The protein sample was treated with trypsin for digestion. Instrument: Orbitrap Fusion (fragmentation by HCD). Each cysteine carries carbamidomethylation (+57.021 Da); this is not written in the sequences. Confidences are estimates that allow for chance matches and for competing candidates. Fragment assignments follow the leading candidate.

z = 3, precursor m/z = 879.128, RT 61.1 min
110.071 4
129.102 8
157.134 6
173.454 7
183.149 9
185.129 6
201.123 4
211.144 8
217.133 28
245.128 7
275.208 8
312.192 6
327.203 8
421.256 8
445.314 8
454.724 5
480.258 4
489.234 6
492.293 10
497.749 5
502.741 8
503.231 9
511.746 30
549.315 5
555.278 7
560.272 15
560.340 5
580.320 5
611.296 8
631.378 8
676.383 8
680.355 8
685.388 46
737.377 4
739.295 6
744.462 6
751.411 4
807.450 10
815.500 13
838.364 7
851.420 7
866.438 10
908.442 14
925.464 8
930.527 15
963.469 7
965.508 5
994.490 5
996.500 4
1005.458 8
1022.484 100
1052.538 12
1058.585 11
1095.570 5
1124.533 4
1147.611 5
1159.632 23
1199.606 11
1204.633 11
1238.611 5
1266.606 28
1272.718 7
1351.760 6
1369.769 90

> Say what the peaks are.
275.208 [y2] | 445.314 [y4] | 560.340 [y5] | 631.378 [y6] | 744.462 [y7] | 815.500 [y8] | 930.527 [y9] | 1058.585 [y10] | 1159.632 [y11] | 580.320 [y11++] | 1272.718 [y12] | 1369.769 [y13] | 685.388 [y13++] | 807.450 [y15++] | 185.129 [b2] | 421.256 [b4] | 492.293 [b5] | 549.315 [b6] | 680.355 [b7] | 737.377 [b8] | 851.420 [b9] | 908.442 [b10] | 454.724 [b10++] | 1022.484 [b11] | 511.746 [b11++] | 560.272 [b12++] | 1266.606 [b13] | 129.102 [y1-H2O] | 1351.760 [y13-H2O] | 676.383 [y13-H2O++] | 1005.458 [b11-NH3] | 502.741 [b11-H2O++] | 503.231 [b11-NH3++] | 994.490 [b20-NH3++] | 157.134 [a2] | 1238.611 [a13] | 183.149 [int. PL-CO] | 211.144 [int. PL] | 217.133 [int. PF-CO] | 245.128 [int. PF] | 312.192 [int. PLT] | 555.278 [int. PLTQD] | 110.071 [imm(H)]

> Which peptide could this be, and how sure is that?
AIVHAGMGNGNPFPLTQDALADAVKK
How sure: almost certain
Other contenders: none close
Likely interfering peptide: VTSNGTFSVDTGIFTGR [z=2] - 201.123 [b2] | 480.258 [y4] | 751.411 [y7] | 866.438 [y8] | 965.508 [y9] | 1052.538 [y10] | 1199.606 [y11]